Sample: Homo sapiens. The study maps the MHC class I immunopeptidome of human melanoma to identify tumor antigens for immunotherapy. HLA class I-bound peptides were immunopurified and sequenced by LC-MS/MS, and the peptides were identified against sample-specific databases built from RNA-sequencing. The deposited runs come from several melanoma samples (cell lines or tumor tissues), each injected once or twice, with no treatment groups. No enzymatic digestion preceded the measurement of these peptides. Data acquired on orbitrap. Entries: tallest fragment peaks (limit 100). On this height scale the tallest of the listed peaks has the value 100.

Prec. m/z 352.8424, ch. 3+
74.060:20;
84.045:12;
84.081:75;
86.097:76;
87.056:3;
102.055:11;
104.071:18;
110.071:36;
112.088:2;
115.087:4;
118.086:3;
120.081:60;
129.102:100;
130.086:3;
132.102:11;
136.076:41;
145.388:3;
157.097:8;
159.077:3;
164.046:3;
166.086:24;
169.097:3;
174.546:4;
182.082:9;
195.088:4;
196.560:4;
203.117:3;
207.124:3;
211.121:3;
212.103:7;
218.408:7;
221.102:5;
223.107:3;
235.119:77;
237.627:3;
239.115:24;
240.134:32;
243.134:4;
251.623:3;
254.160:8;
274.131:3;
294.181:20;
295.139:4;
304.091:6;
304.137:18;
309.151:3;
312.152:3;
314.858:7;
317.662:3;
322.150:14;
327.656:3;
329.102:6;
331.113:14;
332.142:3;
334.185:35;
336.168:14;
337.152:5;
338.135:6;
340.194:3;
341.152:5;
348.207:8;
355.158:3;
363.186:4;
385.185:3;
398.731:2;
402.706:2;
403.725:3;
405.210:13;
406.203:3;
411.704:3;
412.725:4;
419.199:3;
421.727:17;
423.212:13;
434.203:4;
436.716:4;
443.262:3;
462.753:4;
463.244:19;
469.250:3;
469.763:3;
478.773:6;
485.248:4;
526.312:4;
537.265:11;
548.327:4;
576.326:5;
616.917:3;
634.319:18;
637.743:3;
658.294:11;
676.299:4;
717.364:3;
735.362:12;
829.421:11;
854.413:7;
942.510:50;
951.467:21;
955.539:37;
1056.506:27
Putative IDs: {"SPHTPNEKF": 0.99}
Modified residues: none; Molecular formula: C47H69N13O15; Theoretical neutral mass: 1055.5036 Da; Mass error: +1.7 ppm; Matched intensity: 35%; Observed mass: 1055.505 Da
Fragment assignments:
- imm K-NH3, 84.081
- imm F, 120.081
- imm H, 110.071
- precursor, 1056.506
- y1, 166.086
- y8-H2O, 951.467
- y2, 294.181
- imm T, 74.060
- y5, 634.319
- b3-H2O, 304.137
- internal PHT, 336.168
- b3, 322.150
- y3-H2O, 405.210
- imm E-H2O, 84.045
- y6, 735.362
- y4, 537.265
- imm E, 102.055
- a2, 157.097
- b4²⁺, 212.103
- y7-H2O, 854.413
- internal PHTPNE, 676.299
- y7²⁺, 436.716
- imm N, 87.056
- b5-H2O²⁺, 251.623
- y5²⁺, 317.662
- y5-NH3²⁺, 309.151